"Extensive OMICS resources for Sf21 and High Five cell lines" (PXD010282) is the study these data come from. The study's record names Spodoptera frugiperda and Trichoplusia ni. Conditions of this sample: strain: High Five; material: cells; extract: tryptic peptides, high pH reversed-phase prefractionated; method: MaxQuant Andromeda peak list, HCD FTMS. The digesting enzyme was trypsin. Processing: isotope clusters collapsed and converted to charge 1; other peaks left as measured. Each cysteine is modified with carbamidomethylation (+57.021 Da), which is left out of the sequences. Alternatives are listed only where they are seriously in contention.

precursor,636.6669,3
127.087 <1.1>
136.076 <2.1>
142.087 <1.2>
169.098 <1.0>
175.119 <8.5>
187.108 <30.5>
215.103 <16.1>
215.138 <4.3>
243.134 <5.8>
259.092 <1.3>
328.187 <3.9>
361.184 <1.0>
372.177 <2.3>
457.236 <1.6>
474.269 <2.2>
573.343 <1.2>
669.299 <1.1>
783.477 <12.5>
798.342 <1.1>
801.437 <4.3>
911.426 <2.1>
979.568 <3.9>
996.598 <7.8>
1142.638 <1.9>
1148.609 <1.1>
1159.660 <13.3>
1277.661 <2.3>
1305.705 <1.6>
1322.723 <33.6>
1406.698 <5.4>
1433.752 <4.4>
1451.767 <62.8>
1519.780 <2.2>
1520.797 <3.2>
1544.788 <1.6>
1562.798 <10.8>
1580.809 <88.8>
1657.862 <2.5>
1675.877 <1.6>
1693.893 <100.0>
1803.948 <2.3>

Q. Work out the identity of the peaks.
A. 175.12 is y1 +R, 361.18 is y3 +AD, 474.27 is y4 +L, 783.48 is y7 +PLV, 996.60 is y9 +GR, 1159.66 is y10 +Y, 1322.72 is y11 +Y, 1451.77 is y12 +E, 1580.81 is y13 +E, 1693.89 is y14 +L, 215.10 is b2 +DV, 328.19 is b3 +L, 979.57 is y9-NH3, 1142.64 is y10-NH3, 1305.71 is y11-NH3, 1433.75 is y12-H2O, 1562.80 is y13-H2O, 1675.88 is y14-H2O, 187.11 is a2, 215.14 is internal LE-CO, 243.13 is internal LE, 259.09 is internal EE, 372.18 is internal LEE, 136.08 is Y immonium

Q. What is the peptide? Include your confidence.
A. DVLEEYYGRPLVLADR
Reliability: 99%

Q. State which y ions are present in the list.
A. y1, y3, y4, y7, y9, y10, y11, y12, y13 and y14.

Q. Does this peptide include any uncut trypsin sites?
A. Zero missed sites.

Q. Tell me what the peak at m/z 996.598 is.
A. m/z 996.598 = y9; the last 9 residues (GRPLVLADR), charge 1+.

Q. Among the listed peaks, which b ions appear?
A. b2 and b3.